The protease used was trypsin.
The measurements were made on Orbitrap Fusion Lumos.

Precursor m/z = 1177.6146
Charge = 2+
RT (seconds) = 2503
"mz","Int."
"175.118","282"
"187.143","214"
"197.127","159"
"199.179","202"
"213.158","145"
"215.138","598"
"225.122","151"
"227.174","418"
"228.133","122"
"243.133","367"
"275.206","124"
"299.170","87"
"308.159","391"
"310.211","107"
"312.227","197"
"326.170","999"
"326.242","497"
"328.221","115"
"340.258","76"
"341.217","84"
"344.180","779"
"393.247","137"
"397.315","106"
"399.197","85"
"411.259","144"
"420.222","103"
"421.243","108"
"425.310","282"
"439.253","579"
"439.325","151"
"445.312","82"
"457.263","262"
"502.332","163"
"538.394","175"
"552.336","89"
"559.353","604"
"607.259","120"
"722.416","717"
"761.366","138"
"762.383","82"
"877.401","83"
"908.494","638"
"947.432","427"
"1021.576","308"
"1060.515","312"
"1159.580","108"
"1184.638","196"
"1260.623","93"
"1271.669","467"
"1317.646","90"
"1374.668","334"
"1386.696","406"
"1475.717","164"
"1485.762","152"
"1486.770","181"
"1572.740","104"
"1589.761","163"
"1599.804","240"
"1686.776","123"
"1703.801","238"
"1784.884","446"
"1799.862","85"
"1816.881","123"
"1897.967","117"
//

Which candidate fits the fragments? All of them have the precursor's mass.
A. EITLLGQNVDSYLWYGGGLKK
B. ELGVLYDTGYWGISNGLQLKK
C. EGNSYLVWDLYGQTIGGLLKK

A.

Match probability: 99%
Peak identities: 326.17 b3-H2O, 344.18 b3, 722.42 y7, 908.49 y8, 559.35 y6, 215.14 a2, 439.25 b4-H2O, 1271.67 y11, 1784.88 y16, 227.17 int LL, 1386.70 y12, 243.13 b2, 1021.58 y9, 457.26 b4, 1599.80 y14, 199.18 int LL-CO, 1184.64 y10, 1486.77 y13+i, 502.33 y5, 1485.76 y13, 225.12 b2-H2O, 275.21 y2, 228.13 int GGL, 1897.97 y17, 328.22 int ITL, 310.21 int ITL-H2O, 552.34 b5-H2O, 299.17 int LGQ, 399.20 int GQNV, 445.31 y4